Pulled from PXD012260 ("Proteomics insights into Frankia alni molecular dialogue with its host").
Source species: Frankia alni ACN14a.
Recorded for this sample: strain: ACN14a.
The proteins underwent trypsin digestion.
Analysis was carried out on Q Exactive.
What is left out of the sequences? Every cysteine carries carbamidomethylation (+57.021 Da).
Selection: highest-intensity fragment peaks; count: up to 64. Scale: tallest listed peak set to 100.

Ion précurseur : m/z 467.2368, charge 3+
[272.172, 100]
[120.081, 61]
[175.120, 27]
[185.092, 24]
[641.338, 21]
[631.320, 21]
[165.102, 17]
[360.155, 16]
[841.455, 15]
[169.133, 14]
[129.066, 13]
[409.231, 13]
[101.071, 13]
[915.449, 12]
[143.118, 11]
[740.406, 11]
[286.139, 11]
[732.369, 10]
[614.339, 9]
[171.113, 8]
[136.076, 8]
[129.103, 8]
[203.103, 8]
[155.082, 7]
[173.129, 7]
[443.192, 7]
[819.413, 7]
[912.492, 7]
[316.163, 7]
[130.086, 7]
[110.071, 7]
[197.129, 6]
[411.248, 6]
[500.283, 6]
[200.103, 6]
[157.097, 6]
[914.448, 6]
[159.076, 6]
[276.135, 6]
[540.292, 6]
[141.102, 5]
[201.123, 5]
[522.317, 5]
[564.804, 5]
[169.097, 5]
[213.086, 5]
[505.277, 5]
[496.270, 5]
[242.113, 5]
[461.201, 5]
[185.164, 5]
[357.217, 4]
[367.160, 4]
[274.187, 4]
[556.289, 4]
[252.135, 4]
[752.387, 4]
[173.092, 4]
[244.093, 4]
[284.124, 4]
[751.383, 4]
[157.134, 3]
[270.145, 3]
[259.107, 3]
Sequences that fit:
#1 FQDPATVTEHVR (0.99)
Modified residues: none | Chemical formula: C61H94N18O20 | Theoretical neutral mass: 1398.6892 Da | Precursor error: -0.4 ppm | Matched intensity: 31% | Bonds covered: 10 of 11 | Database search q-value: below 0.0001 | Species: Frankia alni | Neutral mass: 1398.689 Da
Peak identities: 101.071 Q immonium, 110.071 H immonium, 120.081 F immonium, 175.120 y1, 252.135 internal PAT-H2O, 259.107 b2-NH3, 270.145 internal PAT, 274.187 y2, 276.135 b2, 284.124 internal DPA, 411.248 y3, 496.270 y9-H2O++, 505.277 y9++, 540.292 y4, 641.338 y5, 740.406 y6, 841.455 y7, 912.492 y8
Probable co-eluting peptide: GAASPVYNDLPHR [z=3] - 129.066 b2, 200.103 b3, 409.231 y3, 522.317 y4, 751.383 y6, 914.448 y7